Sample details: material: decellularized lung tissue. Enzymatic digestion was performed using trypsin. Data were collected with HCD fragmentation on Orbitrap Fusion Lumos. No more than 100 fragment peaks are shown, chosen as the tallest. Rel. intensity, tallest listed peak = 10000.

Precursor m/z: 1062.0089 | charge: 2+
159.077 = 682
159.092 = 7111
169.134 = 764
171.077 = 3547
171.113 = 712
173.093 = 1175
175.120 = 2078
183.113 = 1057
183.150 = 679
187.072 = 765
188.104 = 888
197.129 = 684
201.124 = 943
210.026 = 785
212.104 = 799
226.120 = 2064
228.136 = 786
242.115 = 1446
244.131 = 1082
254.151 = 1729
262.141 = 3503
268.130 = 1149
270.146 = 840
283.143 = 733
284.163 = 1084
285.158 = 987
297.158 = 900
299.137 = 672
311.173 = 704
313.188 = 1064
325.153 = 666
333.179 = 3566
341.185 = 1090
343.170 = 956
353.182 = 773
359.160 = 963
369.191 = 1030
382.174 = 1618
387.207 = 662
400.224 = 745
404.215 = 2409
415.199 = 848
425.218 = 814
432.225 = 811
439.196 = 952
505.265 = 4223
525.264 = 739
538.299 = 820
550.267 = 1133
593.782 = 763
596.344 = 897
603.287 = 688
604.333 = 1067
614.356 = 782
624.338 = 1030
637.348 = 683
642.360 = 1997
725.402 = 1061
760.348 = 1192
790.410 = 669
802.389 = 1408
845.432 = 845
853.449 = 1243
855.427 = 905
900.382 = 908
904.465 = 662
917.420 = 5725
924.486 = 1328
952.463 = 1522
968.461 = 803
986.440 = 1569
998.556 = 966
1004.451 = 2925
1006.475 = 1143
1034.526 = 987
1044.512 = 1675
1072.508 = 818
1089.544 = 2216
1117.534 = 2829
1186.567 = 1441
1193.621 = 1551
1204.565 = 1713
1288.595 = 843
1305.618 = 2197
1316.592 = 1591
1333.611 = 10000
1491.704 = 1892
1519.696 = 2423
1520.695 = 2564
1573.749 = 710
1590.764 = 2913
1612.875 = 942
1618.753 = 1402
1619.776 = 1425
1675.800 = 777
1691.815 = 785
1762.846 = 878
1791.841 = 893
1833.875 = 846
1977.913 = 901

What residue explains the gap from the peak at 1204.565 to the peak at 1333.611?
Taking the difference yields 129.046, in agreement with glutamate (E), residue mass 129.043.

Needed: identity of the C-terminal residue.
K, lysine.

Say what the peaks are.
262.14 → y2 +DK
333.18 → y3 +A
404.22 → y4 +A
505.27 → y5 +T
604.33 → y6 +V
790.41 → y7 +W
343.17 → b3 +RGE
642.36 → b6 +LSV
802.39 → b7 +C[Carbamidomethyl]
917.42 → b8 +D
1004.45 → b9 +S
1117.53 → b10 +I
1204.57 → b11 +S
1333.61 → b12 +E
1519.70 → b13 +W
760.35 → b13++
1618.75 → b14 +V
244.13 → y2-H2O
1762.85 → y16-H2O
900.38 → b8-NH3
986.44 → b9-H2O
550.27 → b10-H2O++
1186.57 → b11-H2O
593.78 → b11-H2O++
1316.59 → b12-NH3
1089.54 → a10
1305.62 → a12
1491.70 → a13
1590.76 → a14
159.08 → internal-GE-CO
173.09 → internal-TA
183.11 → internal-LS-H2O
187.07 → internal-GE
201.12 → internal-LS
359.16 → internal-TAAD
369.19 → internal-WVT-H2O
387.21 → internal-WVT
415.20 → internal-EWV
159.09 → W immonium
1520.70 → b13 M+1

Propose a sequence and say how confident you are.
RGELSVC[Carbamidomethyl]DSISEWVTAADK (prob. 99%)

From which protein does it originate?
Neurotrophic factor BDNF precursor form (BDNF, P23560), residues 135 to 153.

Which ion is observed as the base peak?
The ion b12 gives the peak at m/z 1333.611; it corresponds to the first 12 residues (RGELSVCDSISE), charge 1+.